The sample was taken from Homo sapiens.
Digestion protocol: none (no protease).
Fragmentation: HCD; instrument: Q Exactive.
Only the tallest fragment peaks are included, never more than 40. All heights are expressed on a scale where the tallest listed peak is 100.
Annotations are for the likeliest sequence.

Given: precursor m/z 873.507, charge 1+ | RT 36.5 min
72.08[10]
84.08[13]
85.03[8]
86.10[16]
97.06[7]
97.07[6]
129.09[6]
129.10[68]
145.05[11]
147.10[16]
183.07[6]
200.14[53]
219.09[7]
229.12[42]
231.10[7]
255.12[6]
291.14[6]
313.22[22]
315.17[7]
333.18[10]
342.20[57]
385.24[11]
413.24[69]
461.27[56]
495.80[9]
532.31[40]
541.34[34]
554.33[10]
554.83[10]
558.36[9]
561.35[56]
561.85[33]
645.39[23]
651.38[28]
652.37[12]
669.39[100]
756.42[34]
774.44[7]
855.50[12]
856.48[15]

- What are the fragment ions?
  imm V (72.08), imm K-NH3 (84.08), imm L/I (86.10), internal-AK (200.14), b2 (229.12), internal-IAK (313.22), y3-H2O (315.17), y3 (333.18), b3 (342.20), a4 (385.24), b4 (413.24), y4 (461.27), y5 (532.31), b5 (541.34), y6 (645.39), b6-H2O (651.38), b6-NH3 (652.37), b6 (669.39), b7 (756.42), y7 (774.44), prec-H2O (855.50), prec-NH3 (856.48)

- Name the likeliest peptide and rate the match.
  VEIAKQSV (very strong, 99%)

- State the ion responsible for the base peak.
  That peak, m/z 669.39, is b6: the first 6 residues (VEIAKQ), charge 1+.

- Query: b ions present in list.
  b2, b3, b4, b5, b6 and b7.